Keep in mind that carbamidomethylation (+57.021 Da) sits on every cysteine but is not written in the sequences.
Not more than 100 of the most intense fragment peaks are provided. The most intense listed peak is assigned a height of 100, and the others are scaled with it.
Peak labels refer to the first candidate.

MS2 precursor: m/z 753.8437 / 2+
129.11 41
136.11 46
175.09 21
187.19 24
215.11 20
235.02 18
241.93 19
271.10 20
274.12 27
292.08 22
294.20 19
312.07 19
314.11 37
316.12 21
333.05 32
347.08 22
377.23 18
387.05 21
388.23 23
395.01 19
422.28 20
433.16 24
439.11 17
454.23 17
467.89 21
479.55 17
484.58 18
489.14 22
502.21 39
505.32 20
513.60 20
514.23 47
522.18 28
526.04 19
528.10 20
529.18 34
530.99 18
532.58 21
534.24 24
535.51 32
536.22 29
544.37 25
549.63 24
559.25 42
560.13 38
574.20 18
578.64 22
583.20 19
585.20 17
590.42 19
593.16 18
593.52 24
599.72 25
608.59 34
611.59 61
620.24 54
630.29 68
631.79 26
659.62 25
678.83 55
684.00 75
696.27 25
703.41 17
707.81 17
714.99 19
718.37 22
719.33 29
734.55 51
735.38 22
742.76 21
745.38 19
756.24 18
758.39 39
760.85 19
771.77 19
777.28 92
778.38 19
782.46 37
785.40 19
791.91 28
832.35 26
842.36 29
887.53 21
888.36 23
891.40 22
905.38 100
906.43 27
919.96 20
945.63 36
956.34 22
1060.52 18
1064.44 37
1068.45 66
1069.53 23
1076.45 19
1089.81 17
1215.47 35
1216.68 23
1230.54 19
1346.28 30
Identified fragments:
  175.09 y1 +R
  502.21 y4 +QQA
  559.25 y5 +G
  630.29 y6 +A
  777.28 y7 +F
  905.38 y8 +Q
  1068.45 y9 +Y
  1215.47 y10 +F
  292.08 b3 +SGM[Oxidation]
  439.11 b4 +F
  888.36 y8-NH3
  274.12 b3-H2O
  574.20 a5
  136.11 Y immonium
  778.38 y7 M+1
  906.43 y8 M+1
  1069.53 y9 M+1
Proposed sequence: SGM[Oxidation]FYQFAGQQAR [99%]
Modifications: oxidation on M3
Formula: C66H95N19O20S
Calculated monoisotopic mass: 1505.6721 Da
Intensity explained: 24%
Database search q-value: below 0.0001
Stretches of unproven order: S1-M3, Q10-A12

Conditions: organism=Trichodesmium erythraeum IMS101. Trichodesmium erythraeum IMS101 was grown under replete, iron-limited, phosphorus-limited and Fe/P co-limited conditions. Cell lines had been selected under 380 or 750 ppm CO2 for about 7 years. The study compares label-free proteomes across nutrient and CO2 treatments with three biological replicates each. The enzyme used for digestion was trypsin. Recorded on Orbitrap Fusion. Fragment m/z values are accurate only to about 0.5.